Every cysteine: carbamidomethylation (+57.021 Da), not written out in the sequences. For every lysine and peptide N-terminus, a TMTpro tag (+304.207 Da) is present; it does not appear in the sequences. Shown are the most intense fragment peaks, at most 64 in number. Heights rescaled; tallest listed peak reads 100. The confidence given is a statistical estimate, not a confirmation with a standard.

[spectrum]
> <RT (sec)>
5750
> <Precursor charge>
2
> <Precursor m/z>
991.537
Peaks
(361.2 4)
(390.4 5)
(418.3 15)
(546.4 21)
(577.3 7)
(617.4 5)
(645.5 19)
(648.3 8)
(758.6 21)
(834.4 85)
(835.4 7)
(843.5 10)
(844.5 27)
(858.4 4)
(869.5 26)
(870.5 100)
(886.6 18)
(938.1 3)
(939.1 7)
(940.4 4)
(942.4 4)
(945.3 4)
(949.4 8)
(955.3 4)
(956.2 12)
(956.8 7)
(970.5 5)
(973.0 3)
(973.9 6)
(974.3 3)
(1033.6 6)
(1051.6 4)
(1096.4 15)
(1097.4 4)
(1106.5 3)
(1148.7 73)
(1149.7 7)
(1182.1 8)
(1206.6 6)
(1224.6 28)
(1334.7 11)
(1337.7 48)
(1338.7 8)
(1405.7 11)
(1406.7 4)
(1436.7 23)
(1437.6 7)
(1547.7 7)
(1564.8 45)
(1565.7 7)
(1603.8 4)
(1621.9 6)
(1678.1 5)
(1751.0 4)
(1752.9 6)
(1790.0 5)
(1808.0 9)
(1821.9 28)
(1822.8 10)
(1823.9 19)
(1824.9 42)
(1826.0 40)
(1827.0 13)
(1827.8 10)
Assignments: y3 at 361.2, y5 at 577.3, y6 at 648.3, y7 at 834.4, y8 at 949.4, y9 at 1096.4, y10 at 1224.6, y11 at 1337.7, y12 at 1436.7, y13 at 1564.8, b1 at 418.3, b2 at 546.4, b3 at 645.5, b4 at 758.6, b5 at 886.6, b6 at 1033.6, b7 at 1148.7, b8 at 1334.7, b9 at 1405.7, b11 at 1621.9, b13 at 1808.0, y10-H2O at 1206.6, y13-NH3 at 1547.7, b5-NH3 at 869.5, b11-H2O at 1603.8, b13-H2O at 1790.0, a1 at 390.4, a3 at 617.4, y7 isotope at 835.4, y9 isotope at 1097.4, b7 isotope at 1149.7, y11 isotope at 1338.7, b9 isotope at 1406.7, y12 isotope at 1437.6, y13 isotope at 1565.7
Proposed peptide: LQVLQFDWASESVR
Estimated confidence: near certain, 99%
Modifications: only the fixed ones | Formula: C84[13C]7H141N21[15N]2O26 | Protein match: Putative membrane protein (KY5_4282c, A0A291QBX6) | Species: Streptomyces formicae | Neutral mass: 1981.059 Da | Residues whose order the peaks leave open: S10-E11, S12-V13

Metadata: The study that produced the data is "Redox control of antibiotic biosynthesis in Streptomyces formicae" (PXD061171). Sample species: Streptomyces formicae. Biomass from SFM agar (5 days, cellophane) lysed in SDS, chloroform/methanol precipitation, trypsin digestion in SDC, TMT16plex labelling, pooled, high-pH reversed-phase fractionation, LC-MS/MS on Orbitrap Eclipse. Conditions of this sample: material: whole-cell biomass; medium: SFM agar; time: 5 days growth. Proteins were proteolysed with trypsin. MS instrument: Orbitrap Eclipse | fragmentation: CID. Expect fragment mass errors of up to 0.5 m/z.